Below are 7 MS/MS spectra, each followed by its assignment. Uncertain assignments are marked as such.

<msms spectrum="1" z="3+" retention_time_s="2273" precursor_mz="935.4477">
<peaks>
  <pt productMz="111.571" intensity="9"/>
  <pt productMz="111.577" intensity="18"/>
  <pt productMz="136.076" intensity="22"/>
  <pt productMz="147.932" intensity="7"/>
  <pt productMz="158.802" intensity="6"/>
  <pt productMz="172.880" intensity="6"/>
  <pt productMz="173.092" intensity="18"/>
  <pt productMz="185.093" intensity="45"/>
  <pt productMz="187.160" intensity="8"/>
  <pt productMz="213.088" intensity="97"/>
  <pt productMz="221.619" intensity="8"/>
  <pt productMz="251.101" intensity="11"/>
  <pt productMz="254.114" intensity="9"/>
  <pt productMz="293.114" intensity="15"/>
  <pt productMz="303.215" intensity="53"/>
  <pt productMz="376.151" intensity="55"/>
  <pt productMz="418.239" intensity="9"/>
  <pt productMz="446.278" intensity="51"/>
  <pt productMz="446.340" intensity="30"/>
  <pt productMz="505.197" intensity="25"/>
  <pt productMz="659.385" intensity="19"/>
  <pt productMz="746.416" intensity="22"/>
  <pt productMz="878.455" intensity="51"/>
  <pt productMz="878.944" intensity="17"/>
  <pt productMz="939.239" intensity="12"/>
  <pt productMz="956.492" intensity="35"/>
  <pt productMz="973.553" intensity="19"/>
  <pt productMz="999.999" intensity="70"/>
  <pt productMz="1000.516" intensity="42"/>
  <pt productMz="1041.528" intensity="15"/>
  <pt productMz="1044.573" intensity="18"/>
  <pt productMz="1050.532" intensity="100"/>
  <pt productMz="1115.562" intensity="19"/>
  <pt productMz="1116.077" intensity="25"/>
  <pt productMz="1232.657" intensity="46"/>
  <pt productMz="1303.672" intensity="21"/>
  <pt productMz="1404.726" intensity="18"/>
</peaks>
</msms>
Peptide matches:
1) AEPDYETSGVYSTTASTANLSLQDRK, 0.99
Molecular formula: C118H186N32O47
Explained intensity: 72%
Backbone bonds with an ion: 13 of 25
Source protein: UDP-N-acetylglucosamine transferase subunit ALG13 (ALG13, Q9NP73)
Neutral mass: 2803.321 Da
Peaks accounted for:
immonium Y: 136.076
a2: 173.092
internal PD-CO: 185.093
internal PD: 213.088
internal YS: 251.101
internal YE: 293.114
y2: 303.215
internal PDY: 376.151
y3: 418.239
y5: 659.385
y6: 746.416
y16^2: 878.455
y18^2: 956.492
y8: 973.553
y19^2: 999.999
y20-H2O^2: 1041.528
y9: 1044.573
y20^2: 1050.532
y11: 1232.657
y12: 1303.672
y13: 1404.726

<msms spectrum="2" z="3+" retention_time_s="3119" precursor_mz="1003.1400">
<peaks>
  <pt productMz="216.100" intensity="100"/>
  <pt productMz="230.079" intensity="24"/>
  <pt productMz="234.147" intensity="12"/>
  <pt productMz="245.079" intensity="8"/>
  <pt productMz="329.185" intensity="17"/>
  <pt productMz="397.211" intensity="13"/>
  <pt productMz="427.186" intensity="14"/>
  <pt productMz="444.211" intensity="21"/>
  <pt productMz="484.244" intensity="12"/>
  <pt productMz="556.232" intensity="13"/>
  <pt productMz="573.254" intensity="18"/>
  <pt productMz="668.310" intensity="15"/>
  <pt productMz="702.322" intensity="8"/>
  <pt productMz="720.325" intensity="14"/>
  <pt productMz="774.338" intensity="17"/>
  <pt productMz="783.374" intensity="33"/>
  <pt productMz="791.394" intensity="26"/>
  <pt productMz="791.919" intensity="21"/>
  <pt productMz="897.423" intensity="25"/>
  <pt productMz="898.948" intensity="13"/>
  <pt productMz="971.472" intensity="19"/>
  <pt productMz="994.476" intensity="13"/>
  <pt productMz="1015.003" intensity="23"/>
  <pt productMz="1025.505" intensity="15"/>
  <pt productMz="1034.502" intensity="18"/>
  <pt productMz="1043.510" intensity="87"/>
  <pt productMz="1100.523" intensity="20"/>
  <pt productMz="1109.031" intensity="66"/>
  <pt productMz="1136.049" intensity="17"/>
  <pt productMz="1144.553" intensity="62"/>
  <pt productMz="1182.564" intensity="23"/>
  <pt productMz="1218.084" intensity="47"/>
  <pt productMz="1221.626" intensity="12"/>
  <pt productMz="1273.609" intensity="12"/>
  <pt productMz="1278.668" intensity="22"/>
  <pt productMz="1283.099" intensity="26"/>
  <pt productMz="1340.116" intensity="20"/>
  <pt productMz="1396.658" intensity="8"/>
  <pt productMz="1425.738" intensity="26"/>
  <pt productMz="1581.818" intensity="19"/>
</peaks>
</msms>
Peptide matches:
1) TNLDEFAMGSGSTDGVFGPVKNPW(+15.99)SYSK, 0.90
2) TNLDEFAMGSGSTDGVFGPVKNP(+15.99)WSYSK, 0.10
Molecular formula: C133H195N33O45S
Explained intensity: 85%
Backbone bonds with an ion: 19 of 27
Source protein: Glutamyl-tRNA(Gln) amidotransferase subunit A, mitochondrial (QRSL1, Q9H0R6)
Neutral mass: 3006.398 Da
Peaks accounted for under the best match:
b2: 216.100
y2: 234.147
internal DE: 245.079
b3: 329.185
y3: 397.211
b4-NH3: 427.186
b4: 444.211
y4: 484.244
b5-NH3: 556.232
b5: 573.254
y5-H2O: 668.310
b6-H2O: 702.322
b6: 720.325
b7-NH3: 774.338
y6: 783.374
y7: 897.423
y18^2: 971.472
y19^2: 1015.003
y8: 1025.505
y20-H2O^2: 1034.502
y20^2: 1043.510
y21-NH3^2: 1100.523
y21^2: 1109.031
y22-NH3^2: 1136.049
y22^2: 1144.553
y23^2: 1218.084
y10: 1221.626
y24-H2O^2: 1273.609
y11: 1278.668
y25^2: 1340.116
y26^2: 1396.658
y12: 1425.738
y14: 1581.818

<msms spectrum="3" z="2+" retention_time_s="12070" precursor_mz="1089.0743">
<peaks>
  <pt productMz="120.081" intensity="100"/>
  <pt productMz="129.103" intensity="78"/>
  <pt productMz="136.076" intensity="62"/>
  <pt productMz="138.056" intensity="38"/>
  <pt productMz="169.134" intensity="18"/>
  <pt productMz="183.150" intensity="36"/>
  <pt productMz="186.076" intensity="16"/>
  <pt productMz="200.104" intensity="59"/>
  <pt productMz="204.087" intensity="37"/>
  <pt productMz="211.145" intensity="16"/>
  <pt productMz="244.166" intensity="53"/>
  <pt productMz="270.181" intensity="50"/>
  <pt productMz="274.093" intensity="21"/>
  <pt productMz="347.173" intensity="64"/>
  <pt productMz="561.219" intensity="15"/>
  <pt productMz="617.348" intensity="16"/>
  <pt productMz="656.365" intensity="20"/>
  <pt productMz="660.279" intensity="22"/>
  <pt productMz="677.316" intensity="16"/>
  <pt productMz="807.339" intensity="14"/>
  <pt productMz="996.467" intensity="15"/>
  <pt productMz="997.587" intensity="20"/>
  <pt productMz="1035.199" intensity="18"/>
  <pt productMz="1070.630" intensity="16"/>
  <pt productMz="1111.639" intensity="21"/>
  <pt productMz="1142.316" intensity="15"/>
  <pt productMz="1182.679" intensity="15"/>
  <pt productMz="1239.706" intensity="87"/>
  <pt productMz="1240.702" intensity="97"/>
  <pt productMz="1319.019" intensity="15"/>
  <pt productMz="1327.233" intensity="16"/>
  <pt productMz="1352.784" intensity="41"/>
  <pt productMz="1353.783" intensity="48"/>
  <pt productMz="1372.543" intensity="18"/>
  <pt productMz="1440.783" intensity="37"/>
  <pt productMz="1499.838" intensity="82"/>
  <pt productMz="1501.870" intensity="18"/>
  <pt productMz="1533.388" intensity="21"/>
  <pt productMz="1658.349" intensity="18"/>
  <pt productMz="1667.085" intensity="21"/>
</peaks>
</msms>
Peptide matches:
1) MNFANVFIGANPLAVDLLEK picked at isotope +1, 0.70
2) MNFAN(+0.98)VFIGANPLAVDLLEK, 0.10
3) MN(+0.98)FANVFIGANPLAVDLLEK, 0.10
Source protein: Mitogen-activated protein kinase 14 (MAPK14, Q16539)
Neutral mass: 2176.134 Da (M+1 peak)
Peaks accounted for under the best match:
immonium F: 120.081
y1-H2O: 129.103
b5-NH3: 561.219
y5: 617.348
b6-NH3: 660.279
b6: 677.316
b7-NH3: 807.339
y9: 997.587
y10: 1111.639
y11: 1182.679
y12: 1239.706
y12 isotope: 1240.702
y13: 1352.784
y13 isotope: 1353.783
y14: 1499.838

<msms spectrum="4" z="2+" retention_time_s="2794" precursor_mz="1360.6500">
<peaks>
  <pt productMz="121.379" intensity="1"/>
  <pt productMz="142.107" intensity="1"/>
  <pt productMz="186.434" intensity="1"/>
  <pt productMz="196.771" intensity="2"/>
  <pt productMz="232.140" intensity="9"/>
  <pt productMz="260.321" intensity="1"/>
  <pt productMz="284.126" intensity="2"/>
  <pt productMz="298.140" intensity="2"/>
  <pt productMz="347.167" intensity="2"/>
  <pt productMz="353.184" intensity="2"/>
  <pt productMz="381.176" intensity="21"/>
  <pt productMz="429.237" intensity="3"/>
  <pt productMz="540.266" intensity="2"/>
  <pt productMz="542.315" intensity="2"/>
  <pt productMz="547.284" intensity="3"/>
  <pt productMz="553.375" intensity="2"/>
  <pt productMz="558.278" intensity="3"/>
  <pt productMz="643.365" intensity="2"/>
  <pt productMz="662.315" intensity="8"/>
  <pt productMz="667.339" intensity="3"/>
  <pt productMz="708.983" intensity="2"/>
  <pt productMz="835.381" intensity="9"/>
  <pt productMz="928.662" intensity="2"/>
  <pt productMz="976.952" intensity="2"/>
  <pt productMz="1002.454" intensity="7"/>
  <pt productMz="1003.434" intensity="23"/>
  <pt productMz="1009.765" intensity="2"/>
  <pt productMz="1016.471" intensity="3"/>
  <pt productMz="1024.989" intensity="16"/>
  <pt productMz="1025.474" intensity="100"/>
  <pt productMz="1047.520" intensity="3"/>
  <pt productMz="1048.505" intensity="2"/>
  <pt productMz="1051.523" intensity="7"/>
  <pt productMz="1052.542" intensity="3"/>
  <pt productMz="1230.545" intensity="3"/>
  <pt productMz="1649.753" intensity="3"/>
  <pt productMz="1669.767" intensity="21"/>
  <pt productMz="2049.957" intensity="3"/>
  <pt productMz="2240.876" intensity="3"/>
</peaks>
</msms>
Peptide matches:
1) LLDSLEPPGEPGPSTNIPEN(+0.98)DTVDGR, 0.80
2) LLDSLEPPGEPGPSTN(+0.98)IPENDTVDGR, 0.10
Source protein: Protein TFG (TFG, Q92734)
Neutral mass: 2719.285 Da
Peaks accounted for under the best match:
y2: 232.140
internal PGE: 284.126
y3: 347.167
internal EPPG: 381.176
b4: 429.237
b5: 542.315
y5: 547.284
y6: 662.315
y16^2: 835.381
y19^2: 976.952
y9: 1003.434
y20-H2O^2: 1016.471
y20^2: 1025.474
b10: 1051.523
y11: 1230.545
y16: 1669.767
y20: 2049.957

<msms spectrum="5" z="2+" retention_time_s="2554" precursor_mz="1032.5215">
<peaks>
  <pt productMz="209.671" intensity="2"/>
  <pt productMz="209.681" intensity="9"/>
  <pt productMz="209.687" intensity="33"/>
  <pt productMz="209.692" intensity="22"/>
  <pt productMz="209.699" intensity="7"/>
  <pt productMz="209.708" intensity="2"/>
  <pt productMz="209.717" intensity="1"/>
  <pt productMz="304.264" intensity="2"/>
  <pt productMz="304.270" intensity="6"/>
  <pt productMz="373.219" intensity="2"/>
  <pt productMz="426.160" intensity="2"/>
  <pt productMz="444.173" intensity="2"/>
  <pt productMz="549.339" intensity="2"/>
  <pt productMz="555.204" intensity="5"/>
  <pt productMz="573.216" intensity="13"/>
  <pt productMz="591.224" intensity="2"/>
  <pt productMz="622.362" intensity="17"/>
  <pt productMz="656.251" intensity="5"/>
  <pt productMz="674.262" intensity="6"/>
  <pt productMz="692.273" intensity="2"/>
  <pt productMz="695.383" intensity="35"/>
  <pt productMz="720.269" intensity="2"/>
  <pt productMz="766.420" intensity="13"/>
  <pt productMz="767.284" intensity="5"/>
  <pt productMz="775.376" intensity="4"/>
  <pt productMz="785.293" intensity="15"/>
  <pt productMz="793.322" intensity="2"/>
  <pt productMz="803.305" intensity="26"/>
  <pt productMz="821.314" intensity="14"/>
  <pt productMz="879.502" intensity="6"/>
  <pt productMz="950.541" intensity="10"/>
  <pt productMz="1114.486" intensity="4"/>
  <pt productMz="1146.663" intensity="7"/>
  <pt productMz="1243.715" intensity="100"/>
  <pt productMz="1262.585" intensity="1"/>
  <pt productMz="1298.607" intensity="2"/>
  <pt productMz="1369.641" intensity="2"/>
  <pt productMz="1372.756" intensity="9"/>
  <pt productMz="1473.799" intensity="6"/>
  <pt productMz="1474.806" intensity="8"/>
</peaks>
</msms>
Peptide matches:
1) GSSETETEPPVALAPGPAPTR, 0.90
Molecular formula: C88H142N24O33
Explained intensity: 70%
Backbone bonds with an ion: 9 of 20
Source protein: Steroid hormone receptor ERR1 (ESRRA, P11474)
Neutral mass: 2063.028 Da
Peaks accounted for:
y3: 373.219
b5-H2O: 444.173
internal PPVALA: 549.339
b6-H2O: 573.216
b6: 591.224
y13^2: 622.362
b7-H2O: 674.262
b7: 692.273
y7: 695.383
y8: 766.420
a8: 793.322
b8-H2O: 803.305
b8: 821.314
y9: 879.502
y10: 950.541
b11: 1114.486
y12: 1146.663
y13: 1243.715
b13: 1298.607
b14: 1369.641
y14: 1372.756
y15: 1473.799
y15 isotope: 1474.806

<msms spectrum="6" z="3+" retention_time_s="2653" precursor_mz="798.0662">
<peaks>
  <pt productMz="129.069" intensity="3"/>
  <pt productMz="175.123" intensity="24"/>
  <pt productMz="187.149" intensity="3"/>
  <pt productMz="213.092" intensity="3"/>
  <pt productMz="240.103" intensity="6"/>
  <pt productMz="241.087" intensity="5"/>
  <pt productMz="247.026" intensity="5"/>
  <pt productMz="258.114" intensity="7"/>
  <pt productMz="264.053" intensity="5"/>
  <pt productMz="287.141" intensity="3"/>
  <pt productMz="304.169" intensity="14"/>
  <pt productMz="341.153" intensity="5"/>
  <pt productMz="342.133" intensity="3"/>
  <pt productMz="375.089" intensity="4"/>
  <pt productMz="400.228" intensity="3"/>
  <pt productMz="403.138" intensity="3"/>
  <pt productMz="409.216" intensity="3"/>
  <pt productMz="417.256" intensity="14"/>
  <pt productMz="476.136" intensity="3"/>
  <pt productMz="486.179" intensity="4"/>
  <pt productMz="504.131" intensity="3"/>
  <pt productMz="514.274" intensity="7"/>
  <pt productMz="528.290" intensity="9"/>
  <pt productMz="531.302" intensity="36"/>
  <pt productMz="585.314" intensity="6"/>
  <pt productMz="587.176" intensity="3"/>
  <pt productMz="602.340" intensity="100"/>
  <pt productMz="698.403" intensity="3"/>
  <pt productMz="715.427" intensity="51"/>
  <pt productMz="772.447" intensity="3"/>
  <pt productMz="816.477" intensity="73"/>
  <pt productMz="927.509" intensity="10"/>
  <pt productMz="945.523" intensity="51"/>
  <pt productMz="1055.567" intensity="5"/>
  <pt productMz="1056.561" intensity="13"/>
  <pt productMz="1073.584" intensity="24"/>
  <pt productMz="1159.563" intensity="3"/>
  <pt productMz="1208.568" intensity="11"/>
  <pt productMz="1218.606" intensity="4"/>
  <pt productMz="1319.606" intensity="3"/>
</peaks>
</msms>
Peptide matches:
1) (+42.01)-KSIKAC(+57.02)LC(+57.02)RC(+57.02)QETIANLER, 0.55
2) M(+15.99)GLWGQSVPTASSARAGRYPGAR, 0.10
3) none of these, 0.35
Neutral mass: 2391.177 Da
Peaks accounted for under the best match:
y9-H2O: 1055.567

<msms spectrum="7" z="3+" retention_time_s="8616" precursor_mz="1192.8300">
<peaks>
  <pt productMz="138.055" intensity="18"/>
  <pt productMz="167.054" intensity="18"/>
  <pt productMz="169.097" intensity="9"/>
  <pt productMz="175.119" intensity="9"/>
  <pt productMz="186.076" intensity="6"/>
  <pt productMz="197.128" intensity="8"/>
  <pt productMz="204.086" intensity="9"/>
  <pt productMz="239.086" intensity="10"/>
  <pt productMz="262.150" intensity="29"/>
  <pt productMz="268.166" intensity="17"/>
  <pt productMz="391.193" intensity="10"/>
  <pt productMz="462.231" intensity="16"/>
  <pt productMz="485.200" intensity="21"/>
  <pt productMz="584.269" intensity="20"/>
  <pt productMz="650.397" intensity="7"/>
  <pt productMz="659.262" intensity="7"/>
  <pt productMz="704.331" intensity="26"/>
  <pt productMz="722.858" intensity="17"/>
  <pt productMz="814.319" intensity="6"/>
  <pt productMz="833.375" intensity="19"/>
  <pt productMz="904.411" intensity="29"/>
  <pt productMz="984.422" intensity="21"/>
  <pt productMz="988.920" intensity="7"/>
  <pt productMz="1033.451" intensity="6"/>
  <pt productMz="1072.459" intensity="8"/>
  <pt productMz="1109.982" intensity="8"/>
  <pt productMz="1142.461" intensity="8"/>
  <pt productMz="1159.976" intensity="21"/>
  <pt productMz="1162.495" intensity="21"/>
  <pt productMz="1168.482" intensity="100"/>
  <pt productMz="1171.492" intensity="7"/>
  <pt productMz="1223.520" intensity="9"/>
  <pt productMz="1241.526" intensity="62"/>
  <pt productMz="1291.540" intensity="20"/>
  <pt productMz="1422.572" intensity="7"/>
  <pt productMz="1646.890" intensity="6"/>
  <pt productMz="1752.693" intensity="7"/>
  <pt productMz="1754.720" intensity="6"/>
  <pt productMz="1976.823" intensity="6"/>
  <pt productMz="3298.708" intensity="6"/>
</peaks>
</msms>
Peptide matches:
1) QEPEVN(+0.98)GGSGDAVPSGNEVSENMEEEAENQAESR, 0.70
2) Q(+0.98)EPEVNGGSGDAVPSGNEVSENMEEEAENQAESR, 0.15
Source protein: Nuclear autoantigenic sperm protein (NASP, P49321)
Neutral mass: 3575.468 Da
Peaks accounted for under the best match:
y1: 175.119
internal VP: 197.128
y2: 262.150
internal AVP: 268.166
y3: 391.193
y4: 462.231
internal PSGNE: 485.200
internal PSGNEV: 584.269
y6: 704.331
y7: 833.375
y8: 904.411
y9: 1033.451
b12: 1142.461
y21-NH3^2: 1159.976
y10: 1162.495
y21^2: 1168.482
b13-H2O: 1223.520
b13: 1241.526
y11: 1291.540
y12: 1422.572
y15: 1752.693

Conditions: Taxonomy: Homo sapiens. Protease: trypsin. The experiment used HCD for fragmentation.